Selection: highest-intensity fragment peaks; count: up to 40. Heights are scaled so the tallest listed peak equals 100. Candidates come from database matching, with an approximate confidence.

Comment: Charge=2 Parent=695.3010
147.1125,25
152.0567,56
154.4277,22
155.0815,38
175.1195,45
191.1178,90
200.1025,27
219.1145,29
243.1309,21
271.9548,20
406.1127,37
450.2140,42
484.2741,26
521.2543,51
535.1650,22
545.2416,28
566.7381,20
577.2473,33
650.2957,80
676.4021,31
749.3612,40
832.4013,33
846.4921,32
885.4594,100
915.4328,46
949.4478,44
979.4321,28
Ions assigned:
175.1195 y(1) +R
450.2140 y(4) +GSM
521.2543 y(5) +A
650.2957 y(6) +E
749.3612 y(7) +V
219.1145 b(2) +AF
832.4013 y(8)-CH4SO
979.4321 y(9)-CH4SO
577.2473 y(10)-H2O++
191.1178 a(2)
Call: AFQM[+15.9949]M[+15.9949]VEAGSMR
Reliability: very strong, 99%
Modifications: oxidation on M4 and oxidation on M5
Elemental formula: C56H92N16O19S3
Theoretical neutral mass: 1388.5887 Da
Share of listed intensity explained: 44%
Backbone bonds with an ion: 6 of 11
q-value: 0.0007

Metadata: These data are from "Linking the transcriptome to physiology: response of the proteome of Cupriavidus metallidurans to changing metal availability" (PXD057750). Organism(s): Cupriavidus metallidurans CH34. Conditions of this sample: medium: Tris-buffered mineral salt medium with sodium gluconate. The proteins were cleaved with trypsin. Spectra were acquired by HCD fragmentation; the instrument was Orbitrap Exploris 480.